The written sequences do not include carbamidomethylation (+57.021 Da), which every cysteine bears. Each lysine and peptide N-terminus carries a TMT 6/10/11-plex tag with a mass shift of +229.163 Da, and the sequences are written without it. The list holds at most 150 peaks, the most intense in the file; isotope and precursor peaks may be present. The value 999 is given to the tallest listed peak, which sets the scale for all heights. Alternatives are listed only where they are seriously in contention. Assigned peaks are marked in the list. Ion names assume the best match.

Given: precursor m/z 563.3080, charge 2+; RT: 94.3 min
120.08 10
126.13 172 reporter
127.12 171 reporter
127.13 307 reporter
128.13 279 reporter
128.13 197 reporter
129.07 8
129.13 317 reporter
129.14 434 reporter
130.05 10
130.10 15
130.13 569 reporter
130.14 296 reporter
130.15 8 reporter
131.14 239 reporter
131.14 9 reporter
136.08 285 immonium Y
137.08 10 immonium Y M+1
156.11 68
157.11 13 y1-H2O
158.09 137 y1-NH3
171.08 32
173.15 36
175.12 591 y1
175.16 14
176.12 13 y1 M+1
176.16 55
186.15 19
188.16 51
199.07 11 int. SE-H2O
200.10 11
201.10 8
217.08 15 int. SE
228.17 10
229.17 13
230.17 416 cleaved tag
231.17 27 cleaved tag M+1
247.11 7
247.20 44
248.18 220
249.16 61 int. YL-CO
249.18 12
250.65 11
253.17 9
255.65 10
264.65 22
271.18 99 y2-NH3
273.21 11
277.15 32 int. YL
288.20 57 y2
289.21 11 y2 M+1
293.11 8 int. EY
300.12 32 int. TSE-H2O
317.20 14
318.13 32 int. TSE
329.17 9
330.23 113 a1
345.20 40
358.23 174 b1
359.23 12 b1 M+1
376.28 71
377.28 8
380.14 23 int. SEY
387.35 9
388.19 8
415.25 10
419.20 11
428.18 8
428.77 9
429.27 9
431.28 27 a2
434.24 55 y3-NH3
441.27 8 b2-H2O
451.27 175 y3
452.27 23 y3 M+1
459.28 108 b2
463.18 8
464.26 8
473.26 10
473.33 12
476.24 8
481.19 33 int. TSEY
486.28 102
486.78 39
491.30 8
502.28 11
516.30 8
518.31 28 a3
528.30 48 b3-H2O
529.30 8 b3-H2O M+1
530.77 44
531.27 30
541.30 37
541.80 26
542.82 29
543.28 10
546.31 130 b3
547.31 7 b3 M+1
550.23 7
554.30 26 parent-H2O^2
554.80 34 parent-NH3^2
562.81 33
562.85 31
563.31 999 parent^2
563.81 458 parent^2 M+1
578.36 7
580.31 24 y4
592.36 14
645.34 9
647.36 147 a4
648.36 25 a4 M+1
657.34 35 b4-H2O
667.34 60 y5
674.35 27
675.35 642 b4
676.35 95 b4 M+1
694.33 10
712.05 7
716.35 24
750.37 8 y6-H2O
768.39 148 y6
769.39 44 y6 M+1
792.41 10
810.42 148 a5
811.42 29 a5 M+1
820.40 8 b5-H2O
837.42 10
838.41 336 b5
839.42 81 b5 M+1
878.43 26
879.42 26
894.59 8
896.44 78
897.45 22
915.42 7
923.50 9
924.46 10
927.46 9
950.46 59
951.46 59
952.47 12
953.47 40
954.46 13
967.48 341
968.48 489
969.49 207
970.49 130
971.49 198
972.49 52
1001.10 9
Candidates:
#1 QTSEYLR | 99%
Modifications: only the fixed ones
Calculated monoisotopic mass: 1124.6029 Da
Precursor error: -1.3 ppm
Source protein: Thioredoxin-interacting protein (TXNIP, Q9H3M7)
Species: Homo sapiens
Precursor neutral mass: 1124.601 Da

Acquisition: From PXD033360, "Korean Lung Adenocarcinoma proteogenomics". Origin (species): Homo sapiens. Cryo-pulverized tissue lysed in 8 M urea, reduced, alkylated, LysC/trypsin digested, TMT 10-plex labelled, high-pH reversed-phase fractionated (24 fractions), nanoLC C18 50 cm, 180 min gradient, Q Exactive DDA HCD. Sample conditions: material: lung tissue; clinical group: never-smoker lung adenocarcinoma without EGFR or ALK alteration; extract: tryptic peptides, high-pH reversed-phase fraction, global proteome; fraction: 1. Cleaved with trypsin. How were the spectra acquired? On Q Exactive, using HCD.